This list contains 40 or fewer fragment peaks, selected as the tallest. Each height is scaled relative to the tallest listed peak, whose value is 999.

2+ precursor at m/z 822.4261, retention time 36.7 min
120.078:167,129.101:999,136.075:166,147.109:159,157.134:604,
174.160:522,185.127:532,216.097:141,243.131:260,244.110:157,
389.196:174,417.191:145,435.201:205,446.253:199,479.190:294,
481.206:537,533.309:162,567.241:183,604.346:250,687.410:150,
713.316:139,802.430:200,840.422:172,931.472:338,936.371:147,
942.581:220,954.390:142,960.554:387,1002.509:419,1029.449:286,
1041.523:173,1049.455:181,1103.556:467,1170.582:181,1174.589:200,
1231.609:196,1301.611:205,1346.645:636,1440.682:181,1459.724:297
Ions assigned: 446.253 = y4, 687.410 = y6 +LQ, 802.430 = y7 +D, 931.472 = y8 +E, 1002.509 = y9 +A, 1103.556 = y10 +T, 1174.589 = y11 +A, 1231.609 = y12 +G, 1346.645 = y13 +D, 1459.724 = y14 +L, 185.127 = b2 +AI, 129.101 = y1-H2O, 157.134 = a2
Suggested sequence: AILDGATAEDLQAVEK (very strong)
Mods: none
Formula: C70H118N18O27
Share of listed intensity explained: 47%
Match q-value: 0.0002
Neutral mass: 1642.838 Da

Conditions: The protein sample was treated with trypsin for digestion.